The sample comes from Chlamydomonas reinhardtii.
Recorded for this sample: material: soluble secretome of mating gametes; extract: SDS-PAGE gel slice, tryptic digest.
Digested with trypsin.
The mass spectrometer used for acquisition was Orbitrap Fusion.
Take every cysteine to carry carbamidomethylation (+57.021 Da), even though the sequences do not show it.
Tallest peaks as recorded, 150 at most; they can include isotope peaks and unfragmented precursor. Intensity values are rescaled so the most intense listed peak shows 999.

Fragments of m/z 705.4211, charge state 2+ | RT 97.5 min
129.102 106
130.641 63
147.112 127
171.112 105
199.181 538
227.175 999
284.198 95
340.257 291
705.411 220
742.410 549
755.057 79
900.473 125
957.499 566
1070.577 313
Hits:
  LLLIGSAPAAVDAAK	fairly high, 90%
Chemical formula: C64H112N16O19
Monoisotopic mass: 1408.8290 Da
Backbone bonds with an ion: 6 of 14
Protein: Ubiquitin-like domain-containing protein (CHLRE_12g544900v5, A0A2K3D6L8)
Taxon: Chlamydomonas reinhardtii
Measured neutral mass: 1408.828 Da
Residues whose order the peaks leave open: S6-A7, P8-A14
Identified fragments: 129.102: y1-18; 147.112: y1; 171.112: int IG; 199.181: a2; 227.175: b2; 284.198: int LIG; 340.257: b3; 742.410: y8; 900.473: y10; 957.499: y11; 1070.577: y12